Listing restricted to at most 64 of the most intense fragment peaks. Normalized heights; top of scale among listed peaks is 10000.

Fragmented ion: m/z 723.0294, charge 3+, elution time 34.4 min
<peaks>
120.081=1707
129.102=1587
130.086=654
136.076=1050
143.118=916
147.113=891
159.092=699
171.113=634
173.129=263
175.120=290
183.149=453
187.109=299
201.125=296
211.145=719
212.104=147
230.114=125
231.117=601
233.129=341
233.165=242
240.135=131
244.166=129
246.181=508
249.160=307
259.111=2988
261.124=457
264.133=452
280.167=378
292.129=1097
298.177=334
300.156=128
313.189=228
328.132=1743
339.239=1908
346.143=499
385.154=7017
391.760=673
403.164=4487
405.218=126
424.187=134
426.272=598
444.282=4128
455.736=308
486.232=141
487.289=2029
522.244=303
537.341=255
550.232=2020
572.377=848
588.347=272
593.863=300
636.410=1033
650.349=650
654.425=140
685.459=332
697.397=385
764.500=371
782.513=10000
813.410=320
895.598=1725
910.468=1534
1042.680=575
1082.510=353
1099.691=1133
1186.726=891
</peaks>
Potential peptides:
- GLEWVSAIGTAGDPYYPGSVK - 0.99
Theoretical neutral mass: 2166.0633 Da
Precursor mass error: +1.4 ppm
Intensity explained: 19%
Backbone bonds with an ion: 10 of 20
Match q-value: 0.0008
Species: Homo sapiens
Fragment matches: [(147.113, "y1"), (246.181, "y2"), (487.289, "y5"), (650.349, "y6"), (813.410, "y7"), (910.468, "y8"), (455.736, "y8 2+"), (1082.510, "y10"), (171.113, "b2"), (300.156, "b3"), (486.232, "b4"), (129.102, "y1-H2O"), (130.086, "y1-NH3"), (187.109, "y4-NH3 2+"), (143.118, "a2"), (136.076, "imm(Y)"), (159.092, "imm(W)")]

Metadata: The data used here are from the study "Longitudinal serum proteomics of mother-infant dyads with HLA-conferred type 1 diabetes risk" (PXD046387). The sample was taken from Homo sapiens. Proteins were cut into peptides with trypsin. Precursors were fragmented using HCD; instrument: Q Exactive HF.